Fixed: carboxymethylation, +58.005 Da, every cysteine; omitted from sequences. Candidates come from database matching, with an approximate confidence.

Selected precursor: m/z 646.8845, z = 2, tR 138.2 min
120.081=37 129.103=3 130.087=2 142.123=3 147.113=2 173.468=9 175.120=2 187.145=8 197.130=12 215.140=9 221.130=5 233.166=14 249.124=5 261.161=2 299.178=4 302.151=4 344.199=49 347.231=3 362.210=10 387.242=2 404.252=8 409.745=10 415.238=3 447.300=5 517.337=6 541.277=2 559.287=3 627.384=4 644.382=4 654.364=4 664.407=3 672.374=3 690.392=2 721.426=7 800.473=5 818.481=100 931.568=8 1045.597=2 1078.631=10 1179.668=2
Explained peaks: 147.11 (y1 +K) | 347.23 (y3 +SL) | 404.25 (y4 +G) | 517.34 (y5 +I) | 664.41 (y6 +F) | 721.43 (y7 +G) | 818.48 (y8 +P) | 409.75 (y8²⁺) | 931.57 (y9 +I) | 1078.63 (y10 +F) | 215.14 (b2 +LT) | 362.21 (b3 +F) | 129.10 (y1-H2O) | 130.09 (y1-NH3) | 800.47 (y8-H2O) | 197.13 (b2-H2O) | 344.20 (b3-H2O) | 187.15 (a2) | 221.13 (internal-TF-CO) | 233.17 (internal-FI-CO) | 249.12 (internal-TF) | 261.16 (internal-FI) | 302.15 (internal-PGF) | 415.24 (internal-FIPG) | 559.29 (internal-PGFIGS) | 120.08 (imm. F)
Suggested sequence: LTFIPGFIGSLK
How sure: 0.99
PTMs: none | Elemental formula: C64H101N13O15 | Share of listed intensity explained: 87% | Bond coverage: 9 of 11 | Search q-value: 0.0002 | Source protein: Erbin (ERBIN, Q96RT1) | Organism: Homo sapiens | Measured neutral mass: 1291.754 Da

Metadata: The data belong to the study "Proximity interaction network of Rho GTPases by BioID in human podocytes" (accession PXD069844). Species sampled: Homo sapiens. BioID proximity labelling in immortalized human podocytes with BirA-tagged RhoA, Rac1 and Cdc42 baits. Baits cover wild-type, nucleotide-free and constitutively active forms to map interactors of each nucleotide state. Sample details: material: immortalized podocytes, streptavidin pulldown; treatment: BioID bait Rac1; genotype: wild type. The proteins were cleaved with trypsin. Spectra were acquired on Orbitrap Fusion.